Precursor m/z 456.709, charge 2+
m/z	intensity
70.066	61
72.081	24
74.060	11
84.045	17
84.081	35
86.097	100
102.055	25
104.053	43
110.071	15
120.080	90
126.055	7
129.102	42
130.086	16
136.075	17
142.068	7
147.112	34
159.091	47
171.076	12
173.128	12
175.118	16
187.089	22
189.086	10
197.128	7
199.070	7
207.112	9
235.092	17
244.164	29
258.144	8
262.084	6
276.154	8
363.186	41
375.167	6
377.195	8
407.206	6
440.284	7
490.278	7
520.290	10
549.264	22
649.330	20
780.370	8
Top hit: ESFWSEK - near certain, 99%
Formula: C42H57N9O14
Matched intensity: 45%
Backbone bonds with an ion: 4 of 6
Measured neutral mass: 911.403 Da
Interpreted peaks:
70.066	61	?
72.081	24	?
74.060	11	?
84.045	17	Imm-E-H2O
84.081	35	Imm-K-NH3
86.097	100	?
102.055	25	a1
104.053	43	?
110.071	15	?
120.080	90	Imm-F
126.055	7	?
129.102	42	y1-H2O
130.086	16	y1-NH3
136.075	17	?
142.068	7	?
147.112	34	y1
159.091	47	Imm-W
171.076	12	?
173.128	12	?
175.118	16	?
187.089	22	?
189.086	10	a2
197.128	7	?
199.070	7	b2-H2O
207.112	9	?
235.092	17	?
244.164	29	?
258.144	8	y2-H2O
262.084	6	?
276.154	8	y2
363.186	41	y3
375.167	6	?
377.195	8	?
407.206	6	?
440.284	7	?
490.278	7	?
520.290	10	?
549.264	22	y4
649.330	20	?
780.370	8	?

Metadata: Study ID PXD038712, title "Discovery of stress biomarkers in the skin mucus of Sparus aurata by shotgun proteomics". Organism of origin: Sparus aurata. Conditions of this sample: material: skin mucus; treatment: hypoxia. Peptides were generated by digestion with trypsin. Measurements were performed with Q Exactive as the instrument.